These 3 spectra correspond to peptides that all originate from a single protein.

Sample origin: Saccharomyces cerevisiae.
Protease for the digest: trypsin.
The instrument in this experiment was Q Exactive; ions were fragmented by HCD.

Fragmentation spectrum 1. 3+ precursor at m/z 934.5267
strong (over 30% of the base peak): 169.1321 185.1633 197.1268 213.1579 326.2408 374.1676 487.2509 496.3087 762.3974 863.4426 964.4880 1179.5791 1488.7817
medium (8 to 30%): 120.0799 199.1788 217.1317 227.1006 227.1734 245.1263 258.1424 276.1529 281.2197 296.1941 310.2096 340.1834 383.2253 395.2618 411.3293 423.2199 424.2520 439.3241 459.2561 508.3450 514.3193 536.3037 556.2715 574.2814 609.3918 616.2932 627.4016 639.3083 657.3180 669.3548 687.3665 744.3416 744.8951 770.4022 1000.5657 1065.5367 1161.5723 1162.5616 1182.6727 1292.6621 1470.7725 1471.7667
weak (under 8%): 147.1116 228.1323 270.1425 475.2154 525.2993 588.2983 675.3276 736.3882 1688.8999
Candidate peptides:
#1 VLLISTPFEISLPVLNTTTPELFEK | 99%
Fragment assignments:
147.11 y1
276.15 y2
423.22 y3
536.30 y4
762.40 y6
863.44 y7
964.49 y8
1065.54 y9
1179.58 y10
1292.66 y11
1488.78 y13
744.90 y13^2
1688.90 y15
213.16 b2
326.24 b3
439.32 b4
627.40 b6
1000.57 b9
258.14 y2-H2O
1161.57 y10-H2O
1162.56 y10-NH3
687.37 y12-H2O^2
1470.77 y13-H2O
1471.77 y13-NH3
736.39 y13-NH3^2
508.35 b5-H2O
609.39 b6-H2O
1182.67 b11-H2O
185.16 a2
411.33 a4
169.13 PV-CO internal
197.13 PV internal
199.18 LL-CO internal
217.13 PF-CO internal
227.10 PE internal
227.17 LL internal
228.13 LN internal
245.13 PF internal
310.21 LPV internal
340.18 PEL internal
374.17 PFE internal
424.25 PVLN internal
475.22 TPFE internal
487.25 PFEI internal
525.30 PVLNT internal
574.28 PFEIS internal
616.29 PELFE internal
120.08 imm. F

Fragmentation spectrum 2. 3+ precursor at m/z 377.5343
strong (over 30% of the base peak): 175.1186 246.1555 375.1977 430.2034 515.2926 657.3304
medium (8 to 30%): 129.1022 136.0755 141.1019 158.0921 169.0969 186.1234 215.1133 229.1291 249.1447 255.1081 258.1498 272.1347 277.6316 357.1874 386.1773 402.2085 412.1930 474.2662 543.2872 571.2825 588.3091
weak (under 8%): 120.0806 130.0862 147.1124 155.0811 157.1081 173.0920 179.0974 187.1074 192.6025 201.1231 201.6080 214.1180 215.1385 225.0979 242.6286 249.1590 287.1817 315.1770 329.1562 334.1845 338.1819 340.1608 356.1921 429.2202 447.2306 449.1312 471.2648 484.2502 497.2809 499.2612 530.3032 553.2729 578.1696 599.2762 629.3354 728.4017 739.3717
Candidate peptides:
#1 DRGTINVEAR | 99%
Fragment assignments:
175.12 y1
246.16 y2
375.20 y3
474.27 y4
588.31 y5
272.13 b2
329.16 b3
430.20 b4
543.29 b5
657.33 b6
157.11 y1-H2O
158.09 y1-NH3
229.13 y2-NH3
357.19 y3-H2O
179.10 y3-H2O^2
571.28 y5-NH3
255.11 b2-NH3
412.19 b4-H2O
739.37 b7-NH3
402.21 a4
515.29 a5
629.34 a6
186.12 NV-CO internal
214.12 NV internal
215.14 TI internal
315.18 RGT internal

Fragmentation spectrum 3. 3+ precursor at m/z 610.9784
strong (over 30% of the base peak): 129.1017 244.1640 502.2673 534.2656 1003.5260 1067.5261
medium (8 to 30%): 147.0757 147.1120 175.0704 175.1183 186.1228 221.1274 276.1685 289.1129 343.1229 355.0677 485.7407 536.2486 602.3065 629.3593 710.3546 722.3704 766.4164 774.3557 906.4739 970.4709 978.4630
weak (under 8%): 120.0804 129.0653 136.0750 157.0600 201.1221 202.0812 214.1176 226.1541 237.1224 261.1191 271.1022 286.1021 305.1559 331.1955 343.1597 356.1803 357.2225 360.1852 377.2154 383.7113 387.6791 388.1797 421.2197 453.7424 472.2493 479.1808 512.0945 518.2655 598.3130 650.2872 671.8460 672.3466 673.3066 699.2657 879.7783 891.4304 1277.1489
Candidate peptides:
#1 SSNVTFKPPVTHDM(+15.99)VR | 99%
Fragment assignments:
175.12 y1
421.22 y3
536.25 y4
673.31 y5
774.36 y6
387.68 y6^2
970.47 y8
485.74 y8^2
1067.53 y9
534.27 y9^2
598.31 y10^2
671.85 y11^2
722.37 y12^2
175.07 b2
289.11 b3
388.18 b4
357.22 y3-CH4SO
472.25 y4-CH4SO
710.35 y6-CH4SO
906.47 y8-CH4SO
453.74 y8-CH4SO^2
1003.53 y9-CH4SO
502.27 y9-CH4SO^2
157.06 b2-H2O
271.10 b3-H2O
147.08 a2
261.12 a3
360.19 a4
377.22 TFK internal
120.08 imm. F
672.35 y11^2+i

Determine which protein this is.
Phosphatidylethanolamine N-methyltransferase (CHO2, P05374).

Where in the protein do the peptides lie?
DRGTINVEAR (18-27), SSNVTFKPPVTHDMVR (30-45), VLLISTPFEISLPVLNTTTPELFEK (773-797).

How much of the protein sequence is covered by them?
51 of its 869 residues (6%).